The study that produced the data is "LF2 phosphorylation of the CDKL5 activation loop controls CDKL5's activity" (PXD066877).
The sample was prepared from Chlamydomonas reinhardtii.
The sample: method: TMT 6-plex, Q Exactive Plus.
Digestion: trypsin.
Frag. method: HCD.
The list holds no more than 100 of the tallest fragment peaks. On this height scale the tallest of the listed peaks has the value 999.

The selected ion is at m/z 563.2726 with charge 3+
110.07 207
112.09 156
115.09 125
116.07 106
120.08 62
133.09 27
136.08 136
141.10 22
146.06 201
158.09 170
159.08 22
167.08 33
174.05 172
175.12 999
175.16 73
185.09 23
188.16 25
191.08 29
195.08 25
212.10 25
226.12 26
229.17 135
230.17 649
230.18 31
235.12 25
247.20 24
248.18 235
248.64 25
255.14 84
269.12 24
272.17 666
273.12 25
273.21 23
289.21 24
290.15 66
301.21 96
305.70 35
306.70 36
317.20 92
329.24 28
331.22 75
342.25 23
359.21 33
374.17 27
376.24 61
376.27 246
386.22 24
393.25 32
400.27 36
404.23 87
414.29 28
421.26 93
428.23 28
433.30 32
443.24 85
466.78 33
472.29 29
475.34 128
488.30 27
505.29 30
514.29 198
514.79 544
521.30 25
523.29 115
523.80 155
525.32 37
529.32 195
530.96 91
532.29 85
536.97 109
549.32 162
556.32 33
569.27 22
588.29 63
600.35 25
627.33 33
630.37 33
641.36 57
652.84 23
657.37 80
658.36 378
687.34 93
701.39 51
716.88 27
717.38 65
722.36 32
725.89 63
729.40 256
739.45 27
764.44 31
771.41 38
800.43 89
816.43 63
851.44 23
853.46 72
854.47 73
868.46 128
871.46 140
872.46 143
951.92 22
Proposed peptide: [TMT6plex]-ALDEAAADAEDDPR
Reliability: very strong, 99%
Mods: a TMT 6/10/11-plex tag on the N-terminus
Elemental formula: C66[13C]4H111N18[15N]O29
Monoisotopic mass: 1686.7900 Da
Precursor mass error: +3.6 ppm
Taxon: Chlamydomonas reinhardtii
What each peak is:
R-NH3 immonium 112.09
y1-NH3+ 158.09
y1+ 175.12
cleaved tag 230.17
y2-NH3+ 255.14
y2+ 272.17
a1+ 273.21
b1+ 301.21
b2+ 414.29
b3+ 529.32
a4+ 630.37
b4+ 658.36
b5+ 729.40
b6+ 800.43
b7-H2O+ 853.46
b7-H2O+ isotope 854.47
b7+ 871.46
b7+ isotope 872.46